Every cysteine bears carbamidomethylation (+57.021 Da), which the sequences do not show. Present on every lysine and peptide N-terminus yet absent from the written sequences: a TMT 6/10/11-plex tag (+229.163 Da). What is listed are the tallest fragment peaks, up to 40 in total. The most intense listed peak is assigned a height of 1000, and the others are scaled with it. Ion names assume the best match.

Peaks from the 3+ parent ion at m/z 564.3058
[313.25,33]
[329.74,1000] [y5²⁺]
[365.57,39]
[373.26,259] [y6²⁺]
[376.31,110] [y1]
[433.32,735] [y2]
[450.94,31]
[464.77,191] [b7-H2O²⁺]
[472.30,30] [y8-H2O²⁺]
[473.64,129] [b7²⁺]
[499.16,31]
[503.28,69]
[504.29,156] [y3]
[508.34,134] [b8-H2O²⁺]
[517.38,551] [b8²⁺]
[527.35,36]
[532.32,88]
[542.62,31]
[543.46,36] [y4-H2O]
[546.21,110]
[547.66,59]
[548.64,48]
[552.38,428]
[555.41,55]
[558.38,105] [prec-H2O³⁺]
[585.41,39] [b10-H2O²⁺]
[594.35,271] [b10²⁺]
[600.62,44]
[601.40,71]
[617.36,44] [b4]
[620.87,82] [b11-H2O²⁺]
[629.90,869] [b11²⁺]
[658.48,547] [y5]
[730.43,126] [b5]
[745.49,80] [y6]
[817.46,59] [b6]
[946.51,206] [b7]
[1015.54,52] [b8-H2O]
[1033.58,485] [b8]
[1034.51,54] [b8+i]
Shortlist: {"SNGELSESPGAGK": "near certain"}
Modifications: only the fixed ones
Molecular formula: C65[13C]8H121N17[15N]2O26
Mass error: +1.0 ppm
Intensity explained: 84%
Backbone bonds with an ion: 8 of 12
From protein: Nucleosome-remodeling factor subunit BPTF (BPTF, Q12830)
Residues: 756-768
Taxon: Homo sapiens
Residues whose order the peaks leave open: S1-E4, P9-G10

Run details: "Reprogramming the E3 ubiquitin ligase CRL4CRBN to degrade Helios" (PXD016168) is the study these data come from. Material from Homo sapiens was analysed. Experimental condition: run type: fraction series; strain: Jurkat; material: cells; health: T-cell acute lymphoblastic leukemia cell line; time: 4 hours; tmt channels: vehicle (DMSO) x3, ALV1 1 µM, ALV2 1 µM; fraction: 10. Proteins were cut into peptides with trypsin. Fragmentation was carried out by CID, with Orbitrap Fusion Lumos as the instrument. MS2 resolution: low (0.5 m/z tolerance).